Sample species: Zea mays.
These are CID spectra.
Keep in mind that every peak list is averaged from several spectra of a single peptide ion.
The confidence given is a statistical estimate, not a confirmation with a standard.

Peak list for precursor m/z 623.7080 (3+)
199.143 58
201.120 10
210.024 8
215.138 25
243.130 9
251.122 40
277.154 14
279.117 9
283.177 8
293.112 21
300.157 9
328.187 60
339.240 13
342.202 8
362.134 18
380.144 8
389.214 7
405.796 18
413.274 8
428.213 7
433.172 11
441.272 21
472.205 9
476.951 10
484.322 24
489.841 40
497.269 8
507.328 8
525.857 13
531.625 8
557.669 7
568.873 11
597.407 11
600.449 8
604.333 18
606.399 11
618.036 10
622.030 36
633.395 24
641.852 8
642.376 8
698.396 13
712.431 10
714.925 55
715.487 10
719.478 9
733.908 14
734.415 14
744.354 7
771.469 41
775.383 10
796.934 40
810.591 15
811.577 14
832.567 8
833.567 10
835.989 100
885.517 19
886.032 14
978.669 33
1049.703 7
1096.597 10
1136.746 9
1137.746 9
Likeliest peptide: VVEIYESAPAPLKVLIK
Conf.: 0.99
Modified residues: none
Molecular formula: C89H149N19O24
Calculated monoisotopic mass: 1868.1023 Da
Intensity explained: 67%
Cleavages seen: 10 of 16
Order taken from the database: P9-A10, P11-L12, K13-K17
Ions assigned:
b2: 199.143
EI-CO internal: 215.138
EI internal: 243.130
IY internal: 277.154
YE internal: 293.112
b3: 328.187
PLK internal: 339.240
VEI internal: 342.202
YES-H2O internal: 362.134
YES internal: 380.144
y7^2: 405.796
a4: 413.274
b4: 441.272
y9^2: 489.841
PAPLK internal: 507.328
y15^3: 557.669
y11^2: 568.873
y5: 600.449
b5: 604.333
PAPLKV internal: 606.399
precursor-NH3^3: 618.036
y12^2: 633.395
y13^2: 714.925
y14^2: 771.469
b15-NH3^2: 796.934
y7: 810.591
y15^2: 835.989
y16^2: 885.517
y16^2 isotope: 886.032
y9: 978.669
y10: 1049.703
y11: 1136.746
y11 isotope: 1137.746